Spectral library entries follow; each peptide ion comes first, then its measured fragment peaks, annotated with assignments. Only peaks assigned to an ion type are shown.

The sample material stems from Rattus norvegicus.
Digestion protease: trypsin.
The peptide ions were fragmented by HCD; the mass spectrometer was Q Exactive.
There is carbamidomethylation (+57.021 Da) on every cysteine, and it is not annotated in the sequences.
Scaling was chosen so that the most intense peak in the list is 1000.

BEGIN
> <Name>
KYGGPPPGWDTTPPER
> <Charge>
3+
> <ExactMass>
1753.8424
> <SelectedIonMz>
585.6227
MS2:
x 158.092 | relInt 85 | assignment y1-NH3
x 159.092 | relInt 975 | assignment immonium W
x 175.119 | relInt 409 | assignment y1
x 212.103 | relInt 115 | assignment internal GGP
x 249.637 | relInt 81 | assignment y4(2+)
x 342.170 | relInt 64 | assignment y6-NH3(2+)
x 401.213 | relInt 181 | assignment y3
x 403.162 | relInt 135 | assignment internal WDT
x 406.210 | relInt 197 | assignment b4
x 456.186 | relInt 67 | assignment internal PGWD
x 481.239 | relInt 87 | assignment y4-NH3
x 498.267 | relInt 1000 | assignment y4
x 503.261 | relInt 187 | assignment b5
x 599.312 | relInt 261 | assignment y5
x 700.357 | relInt 211 | assignment y6
x 754.387 | relInt 392 | assignment b8
x 815.387 | relInt 280 | assignment y7
x 940.467 | relInt 134 | assignment b9
x 1055.498 | relInt 114 | assignment b10
END
Est. probability: 99%

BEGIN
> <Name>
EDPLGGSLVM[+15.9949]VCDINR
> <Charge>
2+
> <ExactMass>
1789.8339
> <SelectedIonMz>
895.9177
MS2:
x 173.128 | relInt 127 | assignment internal SL-CO
x 175.120 | relInt 375 | assignment y1
x 183.149 | relInt 605 | assignment internal PL-CO
x 201.124 | relInt 251 | assignment internal SL
x 211.144 | relInt 265 | assignment internal PL
x 228.135 | relInt 100 | assignment internal IN
x 229.119 | relInt 167 | assignment internal DI
x 245.078 | relInt 390 | assignment b2
x 268.166 | relInt 175 | assignment internal PLG
x 289.162 | relInt 282 | assignment y2
x 324.119 | relInt 411 | assignment b3-H2O
x 342.130 | relInt 387 | assignment b3
x 402.245 | relInt 265 | assignment y3
x 412.220 | relInt 115 | assignment internal PLGGS
x 437.204 | relInt 157 | assignment b4-H2O
x 494.229 | relInt 182 | assignment b5-H2O
x 517.272 | relInt 175 | assignment y4
x 551.243 | relInt 208 | assignment b6-H2O
x 569.256 | relInt 163 | assignment b6
x 656.289 | relInt 150 | assignment b7
x 677.307 | relInt 513 | assignment y5
x 751.353 | relInt 137 | assignment b8-H2O
x 773.890 | relInt 290 | assignment y14(2+)
x 776.374 | relInt 429 | assignment y6
x 859.410 | relInt 403 | assignment y7-CH4SO
x 923.404 | relInt 879 | assignment y7
x 958.476 | relInt 331 | assignment y8-CH4SO
x 1022.473 | relInt 557 | assignment y8
x 1135.552 | relInt 274 | assignment y9
x 1215.607 | relInt 226 | assignment y11-CH4SO
x 1222.583 | relInt 221 | assignment y10
x 1279.610 | relInt 458 | assignment y11
x 1336.626 | relInt 1000 | assignment y12
END
Est. probability: 90%